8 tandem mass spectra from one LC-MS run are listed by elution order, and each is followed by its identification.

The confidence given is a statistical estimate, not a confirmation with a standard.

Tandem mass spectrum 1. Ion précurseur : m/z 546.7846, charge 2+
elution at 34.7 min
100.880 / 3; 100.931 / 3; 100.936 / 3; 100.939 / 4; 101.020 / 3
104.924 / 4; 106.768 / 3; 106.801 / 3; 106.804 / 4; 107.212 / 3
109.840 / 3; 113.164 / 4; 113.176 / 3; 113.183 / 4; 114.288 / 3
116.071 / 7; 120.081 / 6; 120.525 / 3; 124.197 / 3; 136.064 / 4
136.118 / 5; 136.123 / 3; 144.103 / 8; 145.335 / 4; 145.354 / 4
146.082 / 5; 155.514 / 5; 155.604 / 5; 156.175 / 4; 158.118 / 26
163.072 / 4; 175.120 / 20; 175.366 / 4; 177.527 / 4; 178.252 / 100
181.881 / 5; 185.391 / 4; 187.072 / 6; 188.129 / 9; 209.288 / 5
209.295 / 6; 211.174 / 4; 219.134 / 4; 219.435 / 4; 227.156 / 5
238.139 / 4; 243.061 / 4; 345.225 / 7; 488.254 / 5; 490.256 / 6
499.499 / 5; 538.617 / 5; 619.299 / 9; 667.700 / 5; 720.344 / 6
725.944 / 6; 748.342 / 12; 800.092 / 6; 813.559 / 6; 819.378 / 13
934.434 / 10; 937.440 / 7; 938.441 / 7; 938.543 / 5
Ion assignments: 175.120 [y1], 345.225 [y3], 490.256 [b2], 619.299 [b3], 748.342 [b4], 819.378 [b5], 720.344 [a4]
Likeliest peptide: (+229.16)-MEEEAVR
ID confidence: good, 90%
Elemental formula: C42[13C]4H78N11[15N]O16S
Intensity explained: 16%
Cleavages seen: 5 of 6
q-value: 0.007
Neutral mass: 1091.555 Da

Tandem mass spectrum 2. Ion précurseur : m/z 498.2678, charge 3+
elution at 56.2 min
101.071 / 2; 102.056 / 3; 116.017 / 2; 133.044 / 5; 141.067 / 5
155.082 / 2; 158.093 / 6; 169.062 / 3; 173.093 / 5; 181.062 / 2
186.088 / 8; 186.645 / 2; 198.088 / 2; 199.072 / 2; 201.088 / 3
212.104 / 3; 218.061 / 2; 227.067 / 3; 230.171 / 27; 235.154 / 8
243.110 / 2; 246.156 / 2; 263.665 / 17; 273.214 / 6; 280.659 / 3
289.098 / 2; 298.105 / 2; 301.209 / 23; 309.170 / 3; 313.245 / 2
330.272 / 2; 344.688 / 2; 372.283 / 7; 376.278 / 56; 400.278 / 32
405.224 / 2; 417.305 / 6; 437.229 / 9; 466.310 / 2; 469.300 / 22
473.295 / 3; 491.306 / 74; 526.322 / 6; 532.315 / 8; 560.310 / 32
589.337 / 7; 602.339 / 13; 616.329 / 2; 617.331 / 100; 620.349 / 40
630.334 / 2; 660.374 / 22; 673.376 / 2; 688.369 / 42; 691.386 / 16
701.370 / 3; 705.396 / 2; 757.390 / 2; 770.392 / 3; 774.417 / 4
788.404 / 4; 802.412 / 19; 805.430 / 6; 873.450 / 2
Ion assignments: 376.278 [y1], 491.306 [y2], 246.156 [y2²⁺], 620.349 [y3], 691.386 [y4], 805.430 [y5], 301.209 [b1], 400.278 [b2], 560.310 [b3], 617.331 [b4], 688.369 [b5], 802.412 [b6], 873.450 [b7], 473.295 [y2-H2O], 602.339 [y3-H2O], 673.376 [y4-H2O], 788.404 [y5-NH3], 273.214 [a1], 372.283 [a2], 532.315 [a3], 589.337 [a4], 660.374 [a5], 774.417 [a6], 158.093 [int(AN-CO)], 173.093 [int(AE-CO)], 186.088 [int(AN)], 201.088 [int(AE)], 218.061 [int(C(+57.02)G)], 243.110 [int(GAN)], 289.098 [int(C(+57.02)GA)], 102.056 [imm. E], 133.044 [imm. C(cam)], 230.171 [cleaved tag]
Likeliest peptide: (+229.16)-AVC(+57.02)GANAEDK(+229.16)
ID confidence: firm, 99%
Elemental formula: C56[13C]8H107N15[15N]2O21S
Intensity explained: 82%
Cleavages seen: 9 of 9
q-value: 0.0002
Neutral mass: 1491.782 Da

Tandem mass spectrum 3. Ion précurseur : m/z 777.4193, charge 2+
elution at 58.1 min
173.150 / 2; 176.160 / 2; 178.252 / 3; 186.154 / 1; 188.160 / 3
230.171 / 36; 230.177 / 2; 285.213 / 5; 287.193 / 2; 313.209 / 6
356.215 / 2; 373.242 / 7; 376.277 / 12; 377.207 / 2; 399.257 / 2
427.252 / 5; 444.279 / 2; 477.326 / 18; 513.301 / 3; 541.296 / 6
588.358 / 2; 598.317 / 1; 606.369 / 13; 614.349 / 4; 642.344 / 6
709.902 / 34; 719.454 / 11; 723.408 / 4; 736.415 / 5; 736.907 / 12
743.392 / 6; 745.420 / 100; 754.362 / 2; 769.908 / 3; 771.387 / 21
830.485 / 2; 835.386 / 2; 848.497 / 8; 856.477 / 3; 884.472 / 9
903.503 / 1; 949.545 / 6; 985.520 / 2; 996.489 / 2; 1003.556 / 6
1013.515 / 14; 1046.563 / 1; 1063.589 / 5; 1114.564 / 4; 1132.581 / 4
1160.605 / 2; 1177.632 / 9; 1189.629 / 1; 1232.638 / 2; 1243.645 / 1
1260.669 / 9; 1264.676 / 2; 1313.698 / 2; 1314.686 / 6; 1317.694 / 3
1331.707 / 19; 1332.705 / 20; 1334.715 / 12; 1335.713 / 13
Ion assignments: 376.277 [y1], 477.326 [y2], 606.369 [y3], 719.454 [y4], 848.497 [y5], 949.545 [y6], 1063.589 [y7], 1177.632 [y8], 377.207 [b1], 835.386 [b5], 588.358 [y3-H2O], 830.485 [y5-H2O], 1046.563 [y7-NH3], 1160.605 [y8-NH3], 427.252 [b2-CH4SO], 541.296 [b3-CH4SO], 642.344 [b4-CH4SO], 771.387 [b5-CH4SO], 884.472 [b6-CH4SO], 1013.515 [b7-CH4SO], 1114.564 [b8-CH4SO], 745.420 [precursor-CH4SO²⁺], 230.171 [cleaved tag]
Likeliest peptide: (+229.16)-M(+15.99)NNTEIETK(+229.16)
ID confidence: firm, 99%
Elemental formula: C59[13C]8H114N14[15N]2O23S
Intensity explained: 57%
Cleavages seen: 8 of 8
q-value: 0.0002
Neutral mass: 1552.824 Da

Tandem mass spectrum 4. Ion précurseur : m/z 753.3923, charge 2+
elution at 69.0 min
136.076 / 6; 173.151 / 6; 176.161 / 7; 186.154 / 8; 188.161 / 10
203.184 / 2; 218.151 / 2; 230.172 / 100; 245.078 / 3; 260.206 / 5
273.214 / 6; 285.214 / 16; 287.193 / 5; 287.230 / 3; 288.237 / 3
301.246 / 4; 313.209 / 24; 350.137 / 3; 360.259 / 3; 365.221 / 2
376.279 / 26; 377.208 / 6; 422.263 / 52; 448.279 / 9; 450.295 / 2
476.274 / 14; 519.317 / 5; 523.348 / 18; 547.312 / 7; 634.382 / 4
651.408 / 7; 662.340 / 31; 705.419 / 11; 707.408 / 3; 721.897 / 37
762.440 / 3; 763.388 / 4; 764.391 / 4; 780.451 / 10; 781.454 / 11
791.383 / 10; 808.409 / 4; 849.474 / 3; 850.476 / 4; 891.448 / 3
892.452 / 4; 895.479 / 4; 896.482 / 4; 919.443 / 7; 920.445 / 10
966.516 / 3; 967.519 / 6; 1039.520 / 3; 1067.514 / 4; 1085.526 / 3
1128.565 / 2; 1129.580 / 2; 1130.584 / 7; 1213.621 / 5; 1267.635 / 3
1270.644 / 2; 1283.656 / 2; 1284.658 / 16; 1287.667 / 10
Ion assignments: 376.279 [y1], 523.348 [y2], 651.408 [y3], 780.451 [y4], 895.479 [y5], 966.516 [y6], 1129.580 [y7], 377.208 [b1], 634.382 [y3-NH3], 762.440 [y4-H2O], 476.274 [b2-CH4SO], 547.312 [b3-CH4SO], 662.340 [b4-CH4SO], 791.383 [b5-CH4SO], 919.443 [b6-CH4SO], 136.076 [imm. Y], 230.172 [cleaved tag]
Likeliest peptide: (+229.16)-M(+15.99)YADEQFK(+229.16)
ID confidence: good, 90%
Elemental formula: C62[13C]8H106N12[15N]2O20S
Intensity explained: 43%
Cleavages seen: 7 of 7
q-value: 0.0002
Neutral mass: 1504.770 Da

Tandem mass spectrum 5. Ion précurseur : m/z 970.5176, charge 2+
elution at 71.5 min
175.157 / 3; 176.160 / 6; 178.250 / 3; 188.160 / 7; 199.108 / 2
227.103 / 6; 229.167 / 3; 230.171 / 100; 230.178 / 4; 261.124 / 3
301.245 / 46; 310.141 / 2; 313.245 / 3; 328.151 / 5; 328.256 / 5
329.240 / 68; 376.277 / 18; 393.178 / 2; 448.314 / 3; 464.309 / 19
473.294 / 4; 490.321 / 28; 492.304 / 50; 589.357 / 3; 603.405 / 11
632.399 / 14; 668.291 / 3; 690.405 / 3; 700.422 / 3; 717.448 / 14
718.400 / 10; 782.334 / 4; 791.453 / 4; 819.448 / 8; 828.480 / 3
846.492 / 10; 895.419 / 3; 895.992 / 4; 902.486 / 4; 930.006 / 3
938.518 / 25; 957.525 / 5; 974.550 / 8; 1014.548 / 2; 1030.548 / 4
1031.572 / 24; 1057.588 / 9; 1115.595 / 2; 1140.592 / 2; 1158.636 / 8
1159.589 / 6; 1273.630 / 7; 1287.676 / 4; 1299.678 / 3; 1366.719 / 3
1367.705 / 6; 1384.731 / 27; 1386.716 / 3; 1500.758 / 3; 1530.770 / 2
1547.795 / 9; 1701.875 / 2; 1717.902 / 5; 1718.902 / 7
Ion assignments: 376.277 [y1], 490.321 [y2], 603.405 [y3], 717.448 [y4], 846.492 [y5], 974.550 [y6], 329.240 [b1], 492.304 [b2], 589.357 [b3], 718.400 [b4], 819.448 [b5], 473.294 [y2-NH3], 700.422 [y4-NH3], 828.480 [y5-H2O], 957.525 [y6-NH3], 1057.588 [y7-CH4SO], 1158.636 [y8-CH4SO], 1287.676 [y9-CH4SO], 1384.731 [y10-CH4SO], 1547.795 [y11-CH4SO], 902.486 [b6-CH4SO], 1030.548 [b7-CH4SO], 1159.589 [b8-CH4SO], 1273.630 [b9-CH4SO], 1386.716 [b10-CH4SO], 1500.758 [b11-CH4SO], 301.245 [a1], 464.309 [a2], 690.405 [a4], 791.453 [a5], 938.518 [precursor-CH4SO²⁺], 199.108 [int(PE-CO)], 227.103 [int(PE)], 261.124 [int(YP)], 310.141 [int(PET-H2O)], 328.151 [int(PET)], 230.171 [cleaved tag]
Likeliest peptide: (+229.16)-VYPETM(+15.99)QENINK(+229.16)
ID confidence: firm, 99%
Elemental formula: C79[13C]8H140N18[15N]2O27S
Intensity explained: 81%
Cleavages seen: 11 of 11
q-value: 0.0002
Neutral mass: 1939.021 Da

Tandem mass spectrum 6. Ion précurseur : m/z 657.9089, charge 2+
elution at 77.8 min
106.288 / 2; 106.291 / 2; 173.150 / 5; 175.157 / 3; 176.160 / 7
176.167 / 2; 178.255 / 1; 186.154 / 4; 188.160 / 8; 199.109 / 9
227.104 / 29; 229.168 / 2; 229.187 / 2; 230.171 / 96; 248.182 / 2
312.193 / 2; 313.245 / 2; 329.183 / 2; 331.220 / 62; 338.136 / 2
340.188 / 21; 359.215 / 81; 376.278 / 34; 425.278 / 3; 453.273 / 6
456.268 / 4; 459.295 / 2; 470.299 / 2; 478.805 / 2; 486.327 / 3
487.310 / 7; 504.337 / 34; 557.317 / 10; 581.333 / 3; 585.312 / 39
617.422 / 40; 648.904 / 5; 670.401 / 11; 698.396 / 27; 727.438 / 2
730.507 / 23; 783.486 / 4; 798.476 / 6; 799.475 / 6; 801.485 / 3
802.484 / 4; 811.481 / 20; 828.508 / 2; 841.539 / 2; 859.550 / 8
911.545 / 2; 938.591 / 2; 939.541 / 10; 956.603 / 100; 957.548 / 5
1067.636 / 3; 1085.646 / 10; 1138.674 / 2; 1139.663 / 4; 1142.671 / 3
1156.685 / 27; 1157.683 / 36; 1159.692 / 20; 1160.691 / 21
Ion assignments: 376.278 [y1], 504.337 [y2], 617.422 [y3], 730.507 [y4], 859.550 [y5], 956.603 [y6], 478.805 [y6²⁺], 359.215 [b1], 456.268 [b2], 585.312 [b3], 698.396 [b4], 811.481 [b5], 939.541 [b6], 486.327 [y2-H2O], 487.310 [y2-NH3], 841.539 [y5-H2O], 938.591 [y6-H2O], 331.220 [a1], 557.317 [a3], 670.401 [a4], 783.486 [a5], 911.545 [a6], 648.904 [precursor-H2O²⁺], 199.109 [int(PE-CO)], 227.104 [int(PE)], 340.188 [int(PEI)], 453.273 [int(PEIL)], 581.333 [int(PEILQ)], 230.171 [cleaved tag]
Likeliest peptide: (+229.16)-EPEILQK(+229.16)
ID confidence: firm, 99%
Elemental formula: C54[13C]8H105N11[15N]2O17
Intensity explained: 77%
Cleavages seen: 6 of 6
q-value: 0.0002
Neutral mass: 1313.803 Da

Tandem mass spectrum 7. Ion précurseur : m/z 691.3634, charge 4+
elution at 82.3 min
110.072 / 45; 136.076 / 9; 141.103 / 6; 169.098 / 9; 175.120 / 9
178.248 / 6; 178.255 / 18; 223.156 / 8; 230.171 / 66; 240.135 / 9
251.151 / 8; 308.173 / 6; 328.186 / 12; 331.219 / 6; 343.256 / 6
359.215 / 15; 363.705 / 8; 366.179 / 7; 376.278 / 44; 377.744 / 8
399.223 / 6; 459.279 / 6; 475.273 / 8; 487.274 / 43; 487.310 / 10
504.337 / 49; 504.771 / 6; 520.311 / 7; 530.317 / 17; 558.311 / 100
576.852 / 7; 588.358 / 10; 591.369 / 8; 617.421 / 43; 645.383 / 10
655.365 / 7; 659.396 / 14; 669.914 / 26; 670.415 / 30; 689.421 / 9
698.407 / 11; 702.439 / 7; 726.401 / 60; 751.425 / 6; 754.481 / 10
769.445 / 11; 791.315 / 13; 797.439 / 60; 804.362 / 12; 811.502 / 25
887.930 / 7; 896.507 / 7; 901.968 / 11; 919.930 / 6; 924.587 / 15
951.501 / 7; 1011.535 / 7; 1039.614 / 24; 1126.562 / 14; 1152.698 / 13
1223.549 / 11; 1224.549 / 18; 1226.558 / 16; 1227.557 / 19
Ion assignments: 376.278 [y1], 504.337 [y2], 617.421 [y3], 754.481 [y4], 377.744 [y4²⁺], 811.502 [y5], 924.587 [y6], 1039.614 [y7], 520.311 [y7²⁺], 1152.698 [y8], 576.852 [y8²⁺], 645.383 [y9²⁺], 359.215 [b1], 487.274 [b2], 558.311 [b3], 655.365 [b4], 726.401 [b5], 797.439 [b6], 896.507 [b7], 1011.535 [b8], 1126.562 [b9], 919.930 [b15²⁺], 487.310 [y2-NH3], 331.219 [a1], 459.279 [a2], 530.317 [a3], 698.407 [a5], 769.445 [a6], 141.103 [int(AP-CO)], 169.098 [int(AP)], 223.156 [int(HL-CO)], 240.135 [int(APA)], 251.151 [int(HL)], 308.173 [int(LGH)], 366.179 [int(HLD)], 399.223 [int(LDLG)], 110.072 [imm. H], 230.171 [cleaved tag]
Likeliest peptide: (+229.16)-EQAPAAVDDAM(+15.99)EHLDLGHLQK(+229.16)
ID confidence: firm, 99%
Elemental formula: C113[13C]8H194N30[15N]2O39S
Intensity explained: 72%
Cleavages seen: 18 of 20
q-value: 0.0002
Neutral mass: 2761.424 Da

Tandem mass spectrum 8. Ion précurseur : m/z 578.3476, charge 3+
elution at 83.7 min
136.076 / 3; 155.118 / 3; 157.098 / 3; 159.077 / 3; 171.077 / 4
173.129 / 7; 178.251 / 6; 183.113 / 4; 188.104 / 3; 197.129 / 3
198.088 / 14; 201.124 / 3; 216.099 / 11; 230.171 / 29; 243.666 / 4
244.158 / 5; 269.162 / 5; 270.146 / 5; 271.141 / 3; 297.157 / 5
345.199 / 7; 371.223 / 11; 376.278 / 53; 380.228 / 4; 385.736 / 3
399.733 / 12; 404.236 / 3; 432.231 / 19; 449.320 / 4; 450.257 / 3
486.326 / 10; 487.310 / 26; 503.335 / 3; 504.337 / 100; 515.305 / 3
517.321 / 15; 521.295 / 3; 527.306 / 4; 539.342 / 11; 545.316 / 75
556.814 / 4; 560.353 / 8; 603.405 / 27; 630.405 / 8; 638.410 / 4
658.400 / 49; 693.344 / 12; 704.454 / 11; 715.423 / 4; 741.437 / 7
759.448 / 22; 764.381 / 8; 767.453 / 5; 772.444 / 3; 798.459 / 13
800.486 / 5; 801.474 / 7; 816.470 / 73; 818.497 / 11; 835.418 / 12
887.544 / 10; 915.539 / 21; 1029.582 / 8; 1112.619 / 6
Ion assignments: 376.278 [y1], 504.337 [y2], 603.405 [y3], 704.454 [y4], 818.497 [y5], 345.199 [b1], 432.231 [b2], 545.316 [b3], 658.400 [b4], 759.448 [b5], 816.470 [b6], 915.539 [b7], 1029.582 [b8], 486.326 [y2-H2O], 487.310 [y2-NH3], 244.158 [y2-NH3²⁺], 800.486 [y5-H2O], 801.474 [y5-NH3], 527.306 [b3-H2O], 741.437 [b5-H2O], 798.459 [b6-H2O], 1112.619 [b9-H2O], 404.236 [a2], 517.321 [a3], 630.405 [a4], 887.544 [a7], 157.098 [int(GV)], 159.077 [int(TG)], 173.129 [int(SL-CO)], 183.113 [int(SL-H2O)], 188.104 [int(NT-CO)], 198.088 [int(NT-H2O)], 201.124 [int(SL)], 216.099 [int(NT)], 271.141 [int(GVN)], 230.171 [cleaved tag]
Likeliest peptide: (+229.16)-DSLITGVNTVQK(+229.16)
ID confidence: firm, 99%
Elemental formula: C70[13C]8H135N17[15N]2O24
Intensity explained: 82%
Cleavages seen: 11 of 11
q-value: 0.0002
Neutral mass: 1732.021 Da

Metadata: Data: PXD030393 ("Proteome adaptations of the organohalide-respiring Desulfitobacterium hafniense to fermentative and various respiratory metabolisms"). Sample from Desulfitobacterium hafniense DCB-2. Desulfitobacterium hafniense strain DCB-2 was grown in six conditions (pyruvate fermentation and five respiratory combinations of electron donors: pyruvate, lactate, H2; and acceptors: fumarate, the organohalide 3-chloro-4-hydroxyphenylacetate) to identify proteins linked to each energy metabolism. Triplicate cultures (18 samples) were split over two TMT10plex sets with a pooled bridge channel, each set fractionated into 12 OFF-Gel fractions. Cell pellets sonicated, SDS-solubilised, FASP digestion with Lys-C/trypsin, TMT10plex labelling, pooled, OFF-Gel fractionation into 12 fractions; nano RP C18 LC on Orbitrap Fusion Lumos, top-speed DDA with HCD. The sample: strain: DCB-2; material: cells; extract: OFF-Gel peptide fraction; fraction: 02. Digestion protease: trypsin. The fragmentation method was HCD, and the measurements were made on Orbitrap Fusion Lumos.